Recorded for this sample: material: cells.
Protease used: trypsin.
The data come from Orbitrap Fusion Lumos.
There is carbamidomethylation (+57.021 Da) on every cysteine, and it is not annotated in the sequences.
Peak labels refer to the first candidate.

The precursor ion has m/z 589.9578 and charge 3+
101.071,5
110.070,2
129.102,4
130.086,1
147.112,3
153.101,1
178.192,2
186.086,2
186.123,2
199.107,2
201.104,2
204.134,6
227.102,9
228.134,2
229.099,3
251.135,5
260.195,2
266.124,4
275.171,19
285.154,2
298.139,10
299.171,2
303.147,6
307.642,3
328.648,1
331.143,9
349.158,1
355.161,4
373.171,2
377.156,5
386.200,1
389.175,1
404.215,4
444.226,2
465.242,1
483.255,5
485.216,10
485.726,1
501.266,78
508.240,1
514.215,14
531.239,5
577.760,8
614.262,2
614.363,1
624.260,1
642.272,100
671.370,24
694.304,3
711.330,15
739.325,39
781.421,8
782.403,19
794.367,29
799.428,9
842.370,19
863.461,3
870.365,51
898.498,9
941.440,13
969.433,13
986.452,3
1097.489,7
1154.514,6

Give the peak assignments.
147.11 -> y1+, 204.13 -> y2+, 275.17 -> y3+, 404.22 -> y4+, 501.27 -> y5+, 251.14 -> y5++, 671.37 -> y7+, 799.43 -> y8+, 898.50 -> y9+, 377.16 -> b3+, 514.22 -> b4+, 642.27 -> b5+, 739.33 -> b6+, 870.37 -> b7+, 969.43 -> b8+, 485.22 -> b8++, 1097.49 -> b9+, 1154.51 -> b10+, 577.76 -> b10++, 129.10 -> y1-H2O+, 130.09 -> y1-NH3+, 186.12 -> y2-H2O+, 386.20 -> y4-H2O+, 483.26 -> y5-H2O+, 781.42 -> y8-H2O+, 782.40 -> y8-NH3+, 624.26 -> b5-H2O+, 349.16 -> a3+, 711.33 -> a6+, 842.37 -> a7+, 941.44 -> a8+, 186.09 -> int. QG, 199.11 -> int. PE-CO, 201.10 -> int. PM-CO, 227.10 -> int. PE, 228.13 -> int. VQ, 229.10 -> int. PM, 266.12 -> int. QH, 285.15 -> int. VQG, 298.14 -> int. PEA, 299.17 -> int. QGI, 355.16 -> int. PEAG, 531.24 -> int. QHHQ, 101.07 -> Q immonium, 110.07 -> H immonium

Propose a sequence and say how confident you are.
(-17.03)-QQHHQPMVQGIPEAGK (99%)

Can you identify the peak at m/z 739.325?
m/z 739.325 = b6+; the first 6 residues (QQHHQP), charge 1+.

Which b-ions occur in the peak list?
b3, b4, b5, b6, b7, b8, b9 and b10.

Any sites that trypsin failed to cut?
None were missed.